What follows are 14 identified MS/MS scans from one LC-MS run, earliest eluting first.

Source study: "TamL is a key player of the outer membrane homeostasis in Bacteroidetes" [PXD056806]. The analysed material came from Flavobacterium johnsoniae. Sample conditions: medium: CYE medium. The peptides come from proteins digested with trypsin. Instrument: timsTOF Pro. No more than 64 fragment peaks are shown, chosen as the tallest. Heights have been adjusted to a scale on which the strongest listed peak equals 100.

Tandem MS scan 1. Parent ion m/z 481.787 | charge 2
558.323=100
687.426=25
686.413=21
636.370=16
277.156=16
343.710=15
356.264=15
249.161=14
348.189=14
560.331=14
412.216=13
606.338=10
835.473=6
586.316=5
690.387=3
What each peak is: y3 = 348.189, y5 = 558.323, y6 = 686.413, y6^2 = 343.710, b2 = 277.156, a2 = 249.161, int PINS = 412.216
Best hit: YLKPINSK, 90%
Calculated mass: 961.5597 Da
Explained intensity: 67%
Backbone bonds with an ion: 3 of 7
Protein: DUF2490 domain-containing protein (SAMN05444388_103397, A0A1M5LAJ4)
Protein positions: 163-170
Organism: Flavobacterium johnsoniae
Stretches of unproven order: Y1-L2, P4-I5, N6-K8

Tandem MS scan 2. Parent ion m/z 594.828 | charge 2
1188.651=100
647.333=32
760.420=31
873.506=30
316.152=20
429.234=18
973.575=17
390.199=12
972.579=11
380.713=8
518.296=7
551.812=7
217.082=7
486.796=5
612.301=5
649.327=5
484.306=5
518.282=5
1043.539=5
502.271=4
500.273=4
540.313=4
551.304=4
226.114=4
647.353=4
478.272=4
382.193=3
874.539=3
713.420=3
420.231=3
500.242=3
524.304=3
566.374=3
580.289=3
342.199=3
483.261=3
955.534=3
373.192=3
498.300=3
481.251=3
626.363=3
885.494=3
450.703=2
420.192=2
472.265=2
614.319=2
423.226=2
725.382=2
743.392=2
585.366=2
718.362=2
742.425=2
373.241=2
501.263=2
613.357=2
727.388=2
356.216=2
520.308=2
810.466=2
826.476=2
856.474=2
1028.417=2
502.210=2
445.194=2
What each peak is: y3 = 390.199, y4 = 518.296, y5 = 647.333, y6 = 760.420, y6^2 = 380.713, y7 = 873.506, y8 = 972.579, y8^2 = 486.796, y9^2 = 551.304, b2 = 217.082, b3 = 316.152, b4 = 429.234, y4-NH3 = 501.263, y6-NH3 = 743.392, y7-NH3 = 856.474, y8-NH3 = 955.534, y8-NH3^2 = 478.272, b5-H2O = 524.304, precursor = 1188.651, int LIE = 356.216, int IEKE = 500.273
Best hit: SEVLIEKENK, 99%
Calculated mass: 1187.6398 Da
Explained intensity: 68%
Backbone bonds with an ion: 7 of 9
Protein: ornithine aminotransferase (SAMN05444388_102187, A0A1M5IPP0)
Protein positions: 12-21
Organism: Flavobacterium johnsoniae
Stretches of unproven order: E8-K10

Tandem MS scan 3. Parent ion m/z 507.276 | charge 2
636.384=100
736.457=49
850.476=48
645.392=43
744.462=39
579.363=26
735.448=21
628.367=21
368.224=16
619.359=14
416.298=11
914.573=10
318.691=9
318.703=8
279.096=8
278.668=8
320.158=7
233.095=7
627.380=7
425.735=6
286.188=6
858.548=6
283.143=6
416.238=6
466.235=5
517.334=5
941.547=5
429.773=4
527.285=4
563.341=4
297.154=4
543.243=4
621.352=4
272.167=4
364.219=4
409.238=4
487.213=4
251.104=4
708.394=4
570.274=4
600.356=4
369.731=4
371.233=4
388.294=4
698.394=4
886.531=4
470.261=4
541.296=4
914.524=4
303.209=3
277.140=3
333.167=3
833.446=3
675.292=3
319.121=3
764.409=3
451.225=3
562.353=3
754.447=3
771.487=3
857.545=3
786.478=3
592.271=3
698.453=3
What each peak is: y2 = 303.209, y3 = 416.298, y4 = 579.363, y5 = 636.384, y5^2 = 318.691, y6 = 735.448, y6^2 = 368.224, y7 = 850.476, y7^2 = 425.735, b2 = 279.096, y2-NH3 = 286.188, y5-NH3 = 619.359, y7-NH3 = 833.446, a2 = 251.104, int VGY = 320.158
Best hit: YDVGYIKR, 99%
Calculated mass: 1012.5342 Da
Explained intensity: 45%
Backbone bonds with an ion: 6 of 7
Protein: Outer membrane receptor for ferrienterochelin and colicins (SAMN05444388_102341, A0A1M5J1B1)
Protein positions: 584-591
Organism: Flavobacterium johnsoniae
Stretches of unproven order: K7-R8

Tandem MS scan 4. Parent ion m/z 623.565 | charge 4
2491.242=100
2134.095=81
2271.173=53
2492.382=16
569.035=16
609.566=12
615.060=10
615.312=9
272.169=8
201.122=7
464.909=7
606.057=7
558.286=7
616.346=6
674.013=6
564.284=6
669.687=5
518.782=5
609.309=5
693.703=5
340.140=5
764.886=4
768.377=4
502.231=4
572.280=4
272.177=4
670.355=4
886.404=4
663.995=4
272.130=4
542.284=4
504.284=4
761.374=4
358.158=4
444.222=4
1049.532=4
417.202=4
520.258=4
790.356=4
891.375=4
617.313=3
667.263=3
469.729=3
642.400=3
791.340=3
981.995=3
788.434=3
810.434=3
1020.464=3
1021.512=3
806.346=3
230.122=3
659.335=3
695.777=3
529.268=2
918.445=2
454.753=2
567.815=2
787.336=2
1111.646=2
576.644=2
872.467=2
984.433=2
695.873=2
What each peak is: y6 = 787.336, y7 = 886.404, y13^3 = 542.284, y18 = 2134.095, y19 = 2271.173, y20^4 = 609.309, b3 = 358.158, y2-H2O = 272.130, b3-H2O = 340.140, precursor = 2491.242
Best hit: GYHGAPQRPYKPRPVYGYNDR, 90%
Calculated mass: 2490.2305 Da
Explained intensity: 51%
Backbone bonds with an ion: 6 of 20
Protein: Uncharacterized protein (SAMN05444388_11023, A0A1M5SJM9)
Protein positions: 115-135
Organism: Flavobacterium johnsoniae
Stretches of unproven order: G4-R8, P9-P14, Y16-R21

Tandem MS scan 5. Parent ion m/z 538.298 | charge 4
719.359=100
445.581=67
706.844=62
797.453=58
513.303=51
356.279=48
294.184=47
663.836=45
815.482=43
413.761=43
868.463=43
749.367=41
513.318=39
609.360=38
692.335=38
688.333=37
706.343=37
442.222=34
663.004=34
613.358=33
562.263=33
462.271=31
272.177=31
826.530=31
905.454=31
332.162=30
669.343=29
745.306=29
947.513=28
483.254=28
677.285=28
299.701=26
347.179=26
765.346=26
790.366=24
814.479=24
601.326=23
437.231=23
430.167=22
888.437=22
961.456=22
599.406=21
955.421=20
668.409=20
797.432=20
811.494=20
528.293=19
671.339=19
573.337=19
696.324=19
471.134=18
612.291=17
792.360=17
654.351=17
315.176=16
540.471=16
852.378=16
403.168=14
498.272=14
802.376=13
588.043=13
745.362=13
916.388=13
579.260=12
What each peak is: y6 = 719.359, y8 = 905.454, y12^3 = 442.222, y13^2 = 706.343, b4 = 513.318, b7 = 826.530, b7^2 = 413.761, y8-NH3 = 888.437, b5-NH3 = 609.360, a3 = 356.279, y13^2 13C = 706.844
Best hit: RKVEILSPANHSVEVNTEK, 90%
Calculated mass: 2149.1491 Da
Explained intensity: 26%
Backbone bonds with an ion: 5 of 18
Protein: ATP-dependent Clp protease ATP-binding subunit ClpC (SAMN05444388_105331, A0A1M5PDC3)
Protein positions: 61-79
Organism: Flavobacterium johnsoniae
Stretches of unproven order: R1-E4, P8-H11, S12-V13, E14-K19

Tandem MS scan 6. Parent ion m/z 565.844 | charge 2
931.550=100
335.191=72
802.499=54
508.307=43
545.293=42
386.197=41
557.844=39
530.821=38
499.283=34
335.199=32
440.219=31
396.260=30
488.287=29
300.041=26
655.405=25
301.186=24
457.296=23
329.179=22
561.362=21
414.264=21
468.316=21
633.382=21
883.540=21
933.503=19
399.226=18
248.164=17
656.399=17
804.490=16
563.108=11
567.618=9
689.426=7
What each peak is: y2 = 248.164, y3 = 335.191, y5 = 561.362, y7 = 689.426, y8 = 802.499, y9 = 931.550, b3 = 329.179, b5 = 499.283, b9 = 883.540, a3 = 301.186
Best hit: AKEIGAILSTK, 99%
Calculated mass: 1129.6707 Da
Explained intensity: 40%
Backbone bonds with an ion: 7 of 10
Protein: L-threonine aldolase (SAMN05444388_105299, A0A1M7BE39)
Protein positions: 260-270
Organism: Flavobacterium johnsoniae
Stretches of unproven order: A1-K2, T10-K11

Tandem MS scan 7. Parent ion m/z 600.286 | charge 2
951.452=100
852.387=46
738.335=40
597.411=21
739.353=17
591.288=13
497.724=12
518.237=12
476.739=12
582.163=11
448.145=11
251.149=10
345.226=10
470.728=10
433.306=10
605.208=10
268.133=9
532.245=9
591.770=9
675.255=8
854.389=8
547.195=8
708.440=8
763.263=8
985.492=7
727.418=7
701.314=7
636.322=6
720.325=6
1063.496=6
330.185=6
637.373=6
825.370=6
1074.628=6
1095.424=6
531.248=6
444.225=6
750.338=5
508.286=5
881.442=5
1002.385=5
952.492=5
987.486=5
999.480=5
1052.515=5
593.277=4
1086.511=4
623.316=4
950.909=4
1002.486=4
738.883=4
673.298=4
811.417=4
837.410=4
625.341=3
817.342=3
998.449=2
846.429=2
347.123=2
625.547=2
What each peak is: y3 = 345.226, y4 = 508.286, y5 = 623.316, y6 = 738.335, y7 = 852.387, y8 = 951.452, y9 = 1052.515, y6-H2O = 720.325, y9-NH3^2 = 518.237, b3-H2O = 330.185, b4-H2O = 444.225, b6-NH3 = 675.255, precursor-H2O^2 = 591.288, precursor-NH3^2 = 591.770
Best hit: FTVNDDYAVR, 99%
Calculated mass: 1198.5619 Da
Explained intensity: 47%
Backbone bonds with an ion: 7 of 9
Protein: DNA polymerase III subunit alpha (SAMN05444388_101635, A0A1M5GZU7)
Protein positions: 1118-1127
Organism: Flavobacterium johnsoniae
Stretches of unproven order: A8-R10

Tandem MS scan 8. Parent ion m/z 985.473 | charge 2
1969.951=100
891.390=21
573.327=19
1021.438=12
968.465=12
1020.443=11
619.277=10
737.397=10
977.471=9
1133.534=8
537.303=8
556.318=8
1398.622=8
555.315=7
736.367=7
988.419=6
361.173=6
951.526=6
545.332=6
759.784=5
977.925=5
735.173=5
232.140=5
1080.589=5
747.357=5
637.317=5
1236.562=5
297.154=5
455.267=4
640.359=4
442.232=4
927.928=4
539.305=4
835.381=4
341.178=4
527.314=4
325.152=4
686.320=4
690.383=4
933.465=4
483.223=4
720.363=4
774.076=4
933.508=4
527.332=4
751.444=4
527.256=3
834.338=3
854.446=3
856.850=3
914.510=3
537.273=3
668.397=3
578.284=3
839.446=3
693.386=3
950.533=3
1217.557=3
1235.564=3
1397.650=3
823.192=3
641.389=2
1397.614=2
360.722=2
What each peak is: y2 = 232.140, y6 = 619.277, y9 = 891.390, y10 = 1020.443, y11 = 1133.534, y13 = 1397.614, b6 = 573.327, b9 = 950.533, y12-NH3 = 1217.557, y14-NH3^2 = 747.357, b4-H2O = 341.178, b5-H2O = 442.232, b6-H2O = 555.315, a6 = 545.332, precursor = 1969.951, int TGTT = 361.173, y10 13C = 1021.438
Best hit: VTGTTIYTIEGNTNDTGGR, 90%
Calculated mass: 1968.9389 Da
Explained intensity: 51%
Backbone bonds with an ion: 6 of 18
Protein: CHAP domain containing protein (Fjoh_2070, A5FI76)
Protein positions: 111-129
Organism: Flavobacterium johnsoniae
Stretches of unproven order: V1-I6, Y7-T8, G11-T13, N14-G17, G18-R19

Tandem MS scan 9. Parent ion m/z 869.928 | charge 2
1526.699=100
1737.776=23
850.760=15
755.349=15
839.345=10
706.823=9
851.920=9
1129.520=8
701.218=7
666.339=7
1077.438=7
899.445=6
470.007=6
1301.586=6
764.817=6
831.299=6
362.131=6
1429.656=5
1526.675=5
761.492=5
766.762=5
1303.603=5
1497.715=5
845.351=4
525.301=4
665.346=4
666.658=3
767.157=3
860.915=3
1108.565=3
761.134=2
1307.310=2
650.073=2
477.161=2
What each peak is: y6 = 665.346, y8 = 899.445, y12 = 1301.586, y13 = 1429.656, y14 = 1526.699, b5 = 525.301, b13 = 1303.603, y13-NH3^2 = 706.823, y14-NH3^2 = 755.349, precursor-H2O^2 = 860.915
Best hit: LVPQSSNNSFAGTNFR, 90%
Calculated mass: 1737.8434 Da
Explained intensity: 51%
Backbone bonds with an ion: 7 of 15
Protein: TonB-dependent transporter Oar-like beta-barrel domain-containing protein (Fjoh_3920, A5FCY5)
Protein positions: 155-170
Organism: Flavobacterium johnsoniae
Stretches of unproven order: L1-V2, S6-N8, S9-F10, A11-T13, N14-R16

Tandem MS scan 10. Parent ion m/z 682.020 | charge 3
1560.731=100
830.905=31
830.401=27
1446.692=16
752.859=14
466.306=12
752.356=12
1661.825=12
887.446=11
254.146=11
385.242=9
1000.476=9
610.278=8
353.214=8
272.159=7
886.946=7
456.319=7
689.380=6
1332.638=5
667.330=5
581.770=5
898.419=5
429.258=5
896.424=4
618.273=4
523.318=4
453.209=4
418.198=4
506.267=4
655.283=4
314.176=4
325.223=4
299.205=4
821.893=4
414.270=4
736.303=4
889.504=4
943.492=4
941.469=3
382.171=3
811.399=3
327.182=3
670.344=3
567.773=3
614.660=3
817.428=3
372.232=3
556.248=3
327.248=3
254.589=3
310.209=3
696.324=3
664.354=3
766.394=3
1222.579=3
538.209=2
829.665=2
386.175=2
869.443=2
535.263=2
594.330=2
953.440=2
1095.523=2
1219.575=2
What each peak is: y6 = 811.399, y7 = 898.419, y9^2 = 581.770, y10 = 1219.575, y10^2 = 610.278, y11 = 1332.638, y12 = 1446.692, y13^2 = 752.356, y14 = 1560.731, y15^2 = 830.401, y16^2 = 886.946, y17^2 = 943.492, b3 = 272.159, b4 = 385.242, y5-H2O = 664.354, y15-NH3^2 = 821.893, b3-H2O = 254.146, b5-H2O = 466.306, b6-H2O = 523.318, y13^2 13C = 752.859, y15^2 13C = 830.905, y16^2 13C = 887.446
Best hit: GTILVGGNIGYTSEKSEYR, 99%
Calculated mass: 2043.0273 Da
Explained intensity: 65%
Backbone bonds with an ion: 11 of 18
Protein: Outer membrane protein beta-barrel domain-containing protein (SAMN05444388_101417, O30488)
Protein positions: 21-39
Organism: Flavobacterium johnsoniae
Stretches of unproven order: G1-T2, Y11-T12, E14-R19

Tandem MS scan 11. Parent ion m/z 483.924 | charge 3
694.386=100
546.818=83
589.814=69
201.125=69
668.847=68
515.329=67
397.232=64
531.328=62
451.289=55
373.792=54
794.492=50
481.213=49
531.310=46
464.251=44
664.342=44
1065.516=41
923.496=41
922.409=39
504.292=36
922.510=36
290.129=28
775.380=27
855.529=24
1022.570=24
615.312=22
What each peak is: y4 = 531.328, y5 = 694.386, y6^2 = 397.232, y7 = 922.510, y9^2 = 546.818, y11^2 = 668.847, a2 = 201.125
Best hit: LDEAVEVYDKLR, 90%
Calculated mass: 1448.7511 Da
Explained intensity: 39%
Backbone bonds with an ion: 6 of 11
Protein: alcohol dehydrogenase (SAMN05444388_11243, A0A1M5TUD4)
Protein positions: 318-329
Organism: Flavobacterium johnsoniae
Stretches of unproven order: D2-E3, A4-V5, D9-R12

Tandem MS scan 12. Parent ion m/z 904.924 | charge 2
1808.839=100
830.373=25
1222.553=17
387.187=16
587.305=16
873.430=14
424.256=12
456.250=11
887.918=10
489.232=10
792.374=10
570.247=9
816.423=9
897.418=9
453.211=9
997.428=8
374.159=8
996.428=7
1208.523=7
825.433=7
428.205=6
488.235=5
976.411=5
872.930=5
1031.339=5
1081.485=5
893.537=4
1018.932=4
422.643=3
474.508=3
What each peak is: y7 = 830.373, b5 = 488.235, b6 = 587.305, y5-NH3 = 570.247, y8-NH3 = 976.411, precursor-CH4SO^2 = 872.930, precursor = 1808.839, int SEAV = 387.187
Best hit: SLSEAVAASYGWHGAM(ox)R, 90%
Calculated mass: 1807.8312 Da
Explained intensity: 51%
Backbone bonds with an ion: 3 of 16
Stretches of unproven order: S1-A5, A7-Y10, G11-R17

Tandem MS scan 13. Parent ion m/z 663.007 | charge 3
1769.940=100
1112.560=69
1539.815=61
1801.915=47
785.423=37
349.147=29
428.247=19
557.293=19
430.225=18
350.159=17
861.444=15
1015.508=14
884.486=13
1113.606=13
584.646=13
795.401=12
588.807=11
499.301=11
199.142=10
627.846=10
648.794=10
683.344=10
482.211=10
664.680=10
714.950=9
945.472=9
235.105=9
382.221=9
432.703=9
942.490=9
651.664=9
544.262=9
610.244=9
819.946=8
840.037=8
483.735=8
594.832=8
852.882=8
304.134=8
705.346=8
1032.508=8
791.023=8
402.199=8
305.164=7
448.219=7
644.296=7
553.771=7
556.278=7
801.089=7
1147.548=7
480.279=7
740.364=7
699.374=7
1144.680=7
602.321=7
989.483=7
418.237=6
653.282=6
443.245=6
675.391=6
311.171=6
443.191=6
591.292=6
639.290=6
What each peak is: y4 = 480.279, y8 = 1015.508, y9 = 1112.560, y13 = 1539.815, y14^2 = 819.946, y15 = 1801.915, b3 = 349.147, b4 = 448.219, y12-NH3^2 = 705.346, int NVP = 311.171, int VLTN = 428.247
Best hit: NAYVLTNVPEDYKGLYK, 90%
Calculated mass: 1986.0098 Da
Explained intensity: 31%
Backbone bonds with an ion: 6 of 16
Protein: Glycosyl transferase family 2 (BKM63_00220, A0A1J7BYF8)
Protein positions: 338-354
Organism: Flavobacterium johnsoniae
Stretches of unproven order: N1-A2, L5-V8, E10-K13, G14-K17

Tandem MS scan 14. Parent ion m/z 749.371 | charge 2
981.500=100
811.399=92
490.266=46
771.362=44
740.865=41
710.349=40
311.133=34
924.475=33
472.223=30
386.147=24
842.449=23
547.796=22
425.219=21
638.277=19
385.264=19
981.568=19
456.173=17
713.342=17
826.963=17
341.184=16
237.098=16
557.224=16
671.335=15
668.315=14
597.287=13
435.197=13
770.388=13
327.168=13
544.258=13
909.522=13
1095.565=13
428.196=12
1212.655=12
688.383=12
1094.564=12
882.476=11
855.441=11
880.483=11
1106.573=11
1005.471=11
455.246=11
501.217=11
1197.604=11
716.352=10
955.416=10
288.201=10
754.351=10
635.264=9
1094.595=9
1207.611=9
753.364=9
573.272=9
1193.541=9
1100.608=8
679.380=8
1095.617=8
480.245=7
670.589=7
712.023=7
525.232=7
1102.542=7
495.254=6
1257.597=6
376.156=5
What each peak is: y2 = 288.201, y4 = 490.266, y6 = 710.349, y7 = 811.399, y8 = 924.475, y9 = 981.500, y10 = 1094.595, y10^2 = 547.796, y11-H2O = 1207.611, b4-H2O = 386.147, b8-H2O = 770.388, b8-NH3 = 771.362, precursor-NH3^2 = 740.865
Best hit: QSGMLGLTGYSDLR, 99%
Calculated mass: 1496.7293 Da
Explained intensity: 43%
Backbone bonds with an ion: 7 of 13
Protein: Acetate kinase (ackA, A5FE24)
Protein positions: 267-280
Organism: Flavobacterium johnsoniae
Stretches of unproven order: Q1-M4, G9-Y10, S11-D12, L13-R14